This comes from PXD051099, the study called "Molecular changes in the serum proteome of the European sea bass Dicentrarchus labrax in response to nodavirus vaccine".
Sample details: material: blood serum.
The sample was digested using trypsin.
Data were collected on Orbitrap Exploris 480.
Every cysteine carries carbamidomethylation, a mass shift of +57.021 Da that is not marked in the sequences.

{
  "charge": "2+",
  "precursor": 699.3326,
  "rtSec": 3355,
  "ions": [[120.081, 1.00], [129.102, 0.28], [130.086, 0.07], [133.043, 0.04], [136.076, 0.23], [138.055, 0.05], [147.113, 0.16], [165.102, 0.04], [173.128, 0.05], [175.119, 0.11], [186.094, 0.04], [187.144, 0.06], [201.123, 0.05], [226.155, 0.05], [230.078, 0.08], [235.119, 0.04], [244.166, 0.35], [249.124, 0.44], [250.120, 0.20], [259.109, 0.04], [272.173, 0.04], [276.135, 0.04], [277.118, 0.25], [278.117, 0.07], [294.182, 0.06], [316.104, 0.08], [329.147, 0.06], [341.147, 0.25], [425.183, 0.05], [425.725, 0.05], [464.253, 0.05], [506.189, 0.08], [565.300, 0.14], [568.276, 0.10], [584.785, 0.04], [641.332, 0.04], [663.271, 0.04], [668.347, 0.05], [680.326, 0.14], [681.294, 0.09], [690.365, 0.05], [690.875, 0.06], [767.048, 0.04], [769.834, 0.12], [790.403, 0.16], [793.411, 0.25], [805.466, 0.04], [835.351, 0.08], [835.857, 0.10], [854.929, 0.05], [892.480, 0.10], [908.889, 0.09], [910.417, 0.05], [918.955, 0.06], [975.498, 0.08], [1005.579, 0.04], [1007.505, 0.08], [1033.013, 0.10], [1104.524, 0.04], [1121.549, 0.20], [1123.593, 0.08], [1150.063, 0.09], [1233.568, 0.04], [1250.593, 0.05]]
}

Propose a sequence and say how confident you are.
FENDVLDTGYPK
How sure: 99%

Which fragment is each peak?
120.081 = F immonium, 129.102 = y1-H2O, 130.086 = y1-NH3, 136.076 = Y immonium, 147.113 = y1, 226.155 = y2-H2O, 230.078 = int(ND), 244.166 = y2, 249.124 = a2, 259.109 = b2-H2O, 277.118 = b2, 329.147 = int(NDV), 464.253 = y4, 506.189 = b4, 565.300 = y5, 680.326 = y6, 793.411 = y7, 892.480 = y8, 1007.505 = y9, 1104.524 = y10-NH3, 1121.549 = y10, 1233.568 = y11-NH3, 1250.593 = y11

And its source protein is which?
Proteoglycan 4b (prg4b, A0A8C4IS11), residues 577 to 588.

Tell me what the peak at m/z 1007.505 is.
m/z 1007.505 = y9; the last 9 residues (DVLDTGYPK), charge 1+.

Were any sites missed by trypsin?
None present.

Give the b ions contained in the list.
b2 and b4.